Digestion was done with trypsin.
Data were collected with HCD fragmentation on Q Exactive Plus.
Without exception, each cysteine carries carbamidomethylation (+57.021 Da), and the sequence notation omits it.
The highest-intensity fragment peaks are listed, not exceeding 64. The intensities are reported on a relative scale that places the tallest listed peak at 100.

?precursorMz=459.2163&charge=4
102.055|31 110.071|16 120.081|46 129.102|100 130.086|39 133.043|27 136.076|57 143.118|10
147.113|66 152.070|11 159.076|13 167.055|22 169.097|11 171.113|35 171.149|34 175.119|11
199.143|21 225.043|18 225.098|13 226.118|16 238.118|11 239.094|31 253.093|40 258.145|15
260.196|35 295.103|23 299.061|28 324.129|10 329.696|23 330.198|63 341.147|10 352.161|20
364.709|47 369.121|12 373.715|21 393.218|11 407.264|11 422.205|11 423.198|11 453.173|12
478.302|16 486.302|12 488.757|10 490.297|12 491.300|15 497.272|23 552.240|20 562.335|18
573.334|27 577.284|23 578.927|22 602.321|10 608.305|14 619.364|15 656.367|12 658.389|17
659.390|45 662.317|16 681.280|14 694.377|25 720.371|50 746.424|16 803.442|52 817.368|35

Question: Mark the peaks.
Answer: 147.113 y1 | 260.196 y2 | 407.264 y3 | 478.302 y4 | 694.377 y6 | 497.272 y9++ | 577.284 y10++ | 578.927 y15+++ | 352.161 b3 | 423.198 b4 | 552.240 b5 | 681.280 b6 | 341.147 b6++ | 129.102 y1-H2O | 130.086 y1-NH3 | 488.757 y9-NH3++ | 324.129 internal DHA | 453.173 internal DHAE | 102.055 imm(E) | 110.071 imm(H) | 120.081 imm(F) | 133.043 imm(C(cam))

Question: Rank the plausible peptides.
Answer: VDHAEECGNKTDAFLK
Chance of being right: 99%
Competing matches: -